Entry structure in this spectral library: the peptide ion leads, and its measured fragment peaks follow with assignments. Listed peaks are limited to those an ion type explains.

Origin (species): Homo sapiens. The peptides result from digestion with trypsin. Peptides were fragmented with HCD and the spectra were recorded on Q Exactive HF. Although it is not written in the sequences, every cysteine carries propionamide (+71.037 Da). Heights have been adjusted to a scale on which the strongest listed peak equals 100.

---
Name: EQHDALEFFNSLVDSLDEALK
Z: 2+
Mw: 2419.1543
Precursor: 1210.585
mz_array: [1597.813, 1726.858, 823.359, 581.231, 1450.744, 694.316, 775.421, 890.446, 1082.541, 1303.678, 563.221, 970.428, 492.185, 805.345, 1201.593, 989.515, 395.167, 1189.635, 510.194, 1839.950, 676.305, 1910.996, 1082.038, 575.305, 1117.494, 253.093, 460.277, 2026.007, 331.235, 260.197, 377.156, 1102.612, 952.416, 1231.536, 1530.727, 1709.828, 1413.642, 324.130, 1645.768, 1318.561, 1708.841, 201.122, 1073.512]
intensity_array: [100.0, 94.3, 92.5, 87.0, 86.8, 84.2, 81.1, 77.3, 72.1, 67.6, 66.5, 63.2, 61.1, 52.2, 51.4, 48.4, 48.3, 46.3, 43.8, 43.5, 40.7, 40.5, 39.3, 39.2, 38.3, 38.0, 37.9, 33.3, 30.0, 28.7, 28.6, 28.5, 27.0, 22.1, 21.0, 20.0, 18.5, 18.2, 16.9, 14.9, 14.6, 14.3, 13.4]
assignment: ["y14", "y15", "b7", "b5", "y13", "b6", "y7", "y8", "y19++ isotope", "y12", "b5-H2O", "b8", "b4-H2O", "b7-H2O", "precursor-H2O++", "y9", "b3", "y11", "b4", "y16", "b6-H2O", "y17", "y19++", "y5", "b9", "int HD", "y4", "y18", "y3", "y2", "b3-H2O", "y10", "b8-H2O", "b10", "b13", "y15-NH3", "b12-H2O", "int HDA", "b14", "b11", "y15-H2O", "int SL", "y19-NH3++"]
P(correct): 0.99

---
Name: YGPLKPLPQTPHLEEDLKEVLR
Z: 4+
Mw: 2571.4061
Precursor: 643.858
mz_array: [516.314, 739.406, 902.482, 379.251, 690.877, 601.991, 1130.605, 908.465, 769.459, 318.145, 713.389, 493.273, 387.270, 322.709, 1007.552, 1243.683, 1071.594, 721.916]
intensity_array: [100.0, 75.2, 74.5, 52.8, 40.8, 40.2, 33.1, 29.7, 27.4, 22.1, 21.3, 21.0, 20.6, 20.4, 18.9, 18.0, 17.5, 17.1]
assignment: ["y4", "y12++", "y15++", "y6++", "y11++", "y15+++", "y9", "b16++", "b7", "b3", "b13-NH3++", "y12+++", "y3", "y5++", "y17++", "y10", "y18++", "b13++"]
P(correct): 0.99

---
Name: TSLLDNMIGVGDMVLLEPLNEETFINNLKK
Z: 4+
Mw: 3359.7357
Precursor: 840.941
mz_array: [780.425, 1559.843, 958.031, 1349.706, 836.444, 1216.589, 1106.620, 901.488, 775.364, 844.945, 616.383, 977.581, 945.470, 1235.667, 888.451, 284.160, 771.908, 1689.896, 758.346, 329.147, 243.135, 927.465, 1044.529, 1688.881, 644.326, 675.353, 729.456, 771.414, 1542.803, 1348.633, 757.358, 1007.559, 1462.786, 1347.631, 356.218, 325.188]
intensity_array: [100.0, 47.4, 26.9, 22.8, 22.1, 20.3, 19.9, 19.5, 18.6, 16.4, 15.0, 14.4, 14.0, 12.7, 12.3, 11.0, 11.0, 10.0, 9.6, 9.5, 8.7, 8.5, 8.1, 7.9, 7.8, 7.7, 7.3, 7.2, 6.8, 6.8, 6.7, 6.6, 6.5, 6.5, 6.3, 6.2]
assignment: ["y13++", "y13", "y16++", "y11", "precursor-H2O++++", "b12", "y9", "y15++", "b7", "y14++", "y5", "y8", "b9", "y10", "b8", "b3-H2O", "y13-NH3++", "y14 isotope", "b7-NH3", "int GVGD", "int LE", "b9-H2O", "b10", "y14", "b6", "y11++", "y6", "y13-H2O++", "y13-NH3", "b13 isotope", "b7-H2O", "y17++", "y12", "b13", "int LLE", "int PLN"]
P(correct): 0.99